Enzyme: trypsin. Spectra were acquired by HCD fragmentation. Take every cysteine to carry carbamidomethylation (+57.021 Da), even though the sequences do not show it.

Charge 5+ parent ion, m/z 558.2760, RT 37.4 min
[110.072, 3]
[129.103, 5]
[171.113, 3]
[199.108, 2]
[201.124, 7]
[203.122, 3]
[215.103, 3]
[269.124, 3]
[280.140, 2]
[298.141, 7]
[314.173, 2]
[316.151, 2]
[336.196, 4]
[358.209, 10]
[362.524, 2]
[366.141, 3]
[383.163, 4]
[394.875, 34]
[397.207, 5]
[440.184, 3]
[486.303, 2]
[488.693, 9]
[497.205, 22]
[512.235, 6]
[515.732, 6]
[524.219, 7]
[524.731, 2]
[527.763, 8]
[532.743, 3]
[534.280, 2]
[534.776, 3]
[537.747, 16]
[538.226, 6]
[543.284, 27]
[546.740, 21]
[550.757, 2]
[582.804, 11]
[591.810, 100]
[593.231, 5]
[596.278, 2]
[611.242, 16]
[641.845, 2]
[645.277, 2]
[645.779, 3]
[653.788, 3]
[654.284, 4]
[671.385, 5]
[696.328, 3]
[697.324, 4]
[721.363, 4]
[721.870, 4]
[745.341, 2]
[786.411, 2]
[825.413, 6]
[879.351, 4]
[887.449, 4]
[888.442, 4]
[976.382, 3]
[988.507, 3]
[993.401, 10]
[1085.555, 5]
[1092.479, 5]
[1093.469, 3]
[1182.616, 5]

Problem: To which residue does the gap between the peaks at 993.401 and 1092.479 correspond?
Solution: The distance between the peaks is 99.078, which fits the residue mass of valine (V), 99.068.

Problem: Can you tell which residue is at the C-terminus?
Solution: Lysine, i.e. K.

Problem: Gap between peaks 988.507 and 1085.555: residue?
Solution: The peaks are 97.048 apart, matching proline (P) with residue mass 97.053.

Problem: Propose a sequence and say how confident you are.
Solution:
* AAHDESPGNNVVDISVPPTTDGQKPNK, probability 0.99

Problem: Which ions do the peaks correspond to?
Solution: {"358.209": "y3 +PNK", "486.303": "y4 +K", "671.385": "y6 +GQ", "336.196": "y6++", "786.411": "y7 +D", "988.507": "y9 +TT", "1085.555": "y10 +P", "543.284": "y10++", "362.524": "y10+++", "1182.616": "y11 +P", "591.810": "y11++", "394.875": "y11+++", "280.140": "b3 +AAH", "611.242": "b6 +DES", "383.163": "b8++ +PG", "440.184": "b9++ +N", "993.401": "b10 +N", "497.205": "b10++", "1092.479": "b11 +V", "546.740": "b11++", "596.278": "b12++ +V", "653.788": "b13++ +D", "129.103": "y1-H2O", "534.280": "y10-H2O++", "582.804": "y11-H2O++", "593.231": "b6-H2O", "976.382": "b10-NH3", "488.693": "b10-NH3++", "538.226": "b11-NH3++", "645.277": "b13-NH3++", "171.113": "int(PT-CO)", "199.108": "int(PT)", "201.124": "int(IS)", "215.103": "int(VD)", "269.124": "int(PGN)", "298.141": "int(DIS-H2O)", "314.173": "int(VVD)", "316.151": "int(DIS)", "397.207": "int(PPTT)", "512.235": "int(PPTTD)", "110.072": "imm(H)", "645.779": "b13-NH3++ 13C", "654.284": "b13++ 13C"}

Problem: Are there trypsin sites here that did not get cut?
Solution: No, none.

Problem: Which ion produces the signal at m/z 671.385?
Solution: For m/z 671.385, the assignment is y6: the last 6 residues (GQKPNK), charge 1+.